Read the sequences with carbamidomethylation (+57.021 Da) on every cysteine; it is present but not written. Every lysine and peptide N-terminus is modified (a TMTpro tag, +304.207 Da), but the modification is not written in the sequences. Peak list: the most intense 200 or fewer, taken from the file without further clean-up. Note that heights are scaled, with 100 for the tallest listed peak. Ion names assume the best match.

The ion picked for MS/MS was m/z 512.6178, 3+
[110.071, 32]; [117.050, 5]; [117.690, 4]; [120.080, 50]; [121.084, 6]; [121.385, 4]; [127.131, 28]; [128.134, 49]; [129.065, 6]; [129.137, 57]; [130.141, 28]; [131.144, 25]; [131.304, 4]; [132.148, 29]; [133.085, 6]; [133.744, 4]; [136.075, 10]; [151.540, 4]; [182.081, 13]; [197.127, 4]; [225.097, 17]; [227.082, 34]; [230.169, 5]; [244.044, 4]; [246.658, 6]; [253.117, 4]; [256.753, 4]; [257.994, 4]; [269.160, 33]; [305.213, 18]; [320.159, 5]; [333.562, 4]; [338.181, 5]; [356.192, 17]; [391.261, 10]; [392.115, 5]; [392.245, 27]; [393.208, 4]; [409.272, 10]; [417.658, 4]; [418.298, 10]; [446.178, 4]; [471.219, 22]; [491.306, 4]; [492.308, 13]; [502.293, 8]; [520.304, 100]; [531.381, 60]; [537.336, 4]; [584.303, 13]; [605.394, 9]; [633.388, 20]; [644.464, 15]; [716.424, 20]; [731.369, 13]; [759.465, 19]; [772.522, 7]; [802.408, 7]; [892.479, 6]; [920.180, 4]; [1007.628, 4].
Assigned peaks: 269.160 y2+, 356.192 y3+, 471.219 y4+, 584.303 y5+, 731.369 y6+, 802.408 y7+, 392.245 b1+, 520.304 b2+, 633.388 b3+, 338.181 y3-H2O+, 502.293 b2-H2O+, 716.424 b4-H2O+, 492.308 a2+, 605.394 a3+, 225.097 int SH, 320.159 int TAF, 110.071 Imm-H, 120.080 Imm-F, 305.213 cleaved tag, 127.131 reporter ion, 128.134 reporter ion, 129.137 reporter ion, 130.141 reporter ion, 131.144 reporter ion, 132.148 reporter ion, 121.084 Imm-F isotope
Rank 1: SQLTAFLDSHL (very strong, 99%)
Mods: only the fixed ones
Cleavages seen: 9 of 10
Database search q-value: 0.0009
Neutral mass: 1534.832 Da
Order taken from the database: H10-L11

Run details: For digestion, trypsin was used. The spectra were recorded on Orbitrap Exploris 480. Fragment peaks have been charge-reduced to 1+ wherever their charge could be determined.